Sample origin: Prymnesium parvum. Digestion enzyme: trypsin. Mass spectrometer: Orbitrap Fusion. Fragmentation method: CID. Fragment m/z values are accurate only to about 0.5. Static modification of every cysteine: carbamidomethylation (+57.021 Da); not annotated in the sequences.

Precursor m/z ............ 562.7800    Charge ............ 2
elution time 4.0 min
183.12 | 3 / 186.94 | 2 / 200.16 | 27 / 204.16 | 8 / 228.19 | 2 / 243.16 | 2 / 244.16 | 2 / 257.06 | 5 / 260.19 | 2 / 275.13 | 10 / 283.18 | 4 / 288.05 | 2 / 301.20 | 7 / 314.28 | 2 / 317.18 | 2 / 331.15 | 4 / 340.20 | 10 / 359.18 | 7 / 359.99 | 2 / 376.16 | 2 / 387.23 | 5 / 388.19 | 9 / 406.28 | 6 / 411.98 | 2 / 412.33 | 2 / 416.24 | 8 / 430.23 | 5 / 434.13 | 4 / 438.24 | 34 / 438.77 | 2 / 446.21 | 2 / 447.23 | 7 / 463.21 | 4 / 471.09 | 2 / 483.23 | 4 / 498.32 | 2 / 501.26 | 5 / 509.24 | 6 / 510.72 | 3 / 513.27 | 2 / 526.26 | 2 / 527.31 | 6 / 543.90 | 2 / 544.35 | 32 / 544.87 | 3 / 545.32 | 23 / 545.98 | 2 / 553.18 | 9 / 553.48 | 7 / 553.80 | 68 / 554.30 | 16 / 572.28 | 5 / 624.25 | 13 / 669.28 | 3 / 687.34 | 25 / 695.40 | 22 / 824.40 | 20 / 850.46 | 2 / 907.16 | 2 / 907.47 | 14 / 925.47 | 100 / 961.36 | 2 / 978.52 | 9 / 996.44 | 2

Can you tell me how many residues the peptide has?
10 residues.

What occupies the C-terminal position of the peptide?
Lysine [K].

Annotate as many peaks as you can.
275.13 y2; 438.24 y3; 553.18 y4; 624.25 y5; 695.40 y6; 824.40 y7; 925.47 y8; 463.21 y8 2+; 527.31 y9 2+; 200.16 b2; 301.20 b3; 430.23 b4; 501.26 b5; 572.28 b6; 687.34 b7; 850.46 b8; 978.52 b9; 907.47 y8-H2O; 183.12 b2-NH3; 283.18 b3-H2O; 412.33 b4-H2O; 483.23 b5-H2O; 669.28 b7-H2O; 544.35 a6; 553.80 p-H2O 2+

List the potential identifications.
AKTEAADYQK
ID confidence: confident